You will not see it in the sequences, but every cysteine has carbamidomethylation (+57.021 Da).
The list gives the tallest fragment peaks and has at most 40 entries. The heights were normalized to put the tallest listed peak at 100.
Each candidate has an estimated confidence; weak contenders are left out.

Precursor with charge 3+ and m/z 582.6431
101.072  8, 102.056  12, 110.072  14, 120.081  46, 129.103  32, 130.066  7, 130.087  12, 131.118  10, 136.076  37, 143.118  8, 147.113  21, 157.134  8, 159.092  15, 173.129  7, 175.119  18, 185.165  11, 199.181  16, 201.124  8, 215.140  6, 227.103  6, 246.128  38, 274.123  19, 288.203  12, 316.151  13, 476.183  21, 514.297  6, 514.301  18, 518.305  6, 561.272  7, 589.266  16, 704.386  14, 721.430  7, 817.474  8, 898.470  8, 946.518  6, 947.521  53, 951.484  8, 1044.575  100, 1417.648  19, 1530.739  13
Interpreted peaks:
y1 +K: 147.113
y6: 721.430
y8 +PE: 947.521
y9 +P: 1044.575
b2 +CI: 274.123
b4 +SD: 476.183
b5 +I: 589.266
y1-H2O: 129.103
y1-NH3: 130.087
a2: 246.128
a5: 561.272
int IS-CO: 173.129
int IS: 201.124
int PE: 227.103
int ISD: 316.151
immonium E: 102.056
immonium F: 120.081
Sequence: CISDILPPEFLEGKK
Confidence: confident
Modified residues: only the fixed ones; Calculated monoisotopic mass: 1744.9070 Da; Mass error: +0.3 ppm; Explained intensity: 60%; Bonds covered: 7 of 14; Precursor neutral mass: 1744.907 Da

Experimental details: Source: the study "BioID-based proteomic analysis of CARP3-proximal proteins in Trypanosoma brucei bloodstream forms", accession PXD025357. Species sampled: Trypanosoma brucei. Experimental condition: material: cells; time: bloodstream form. The protein sample was treated with trypsin for digestion. The peptides were measured on Q Exactive. Note that fragments of known charge are reported as if singly charged.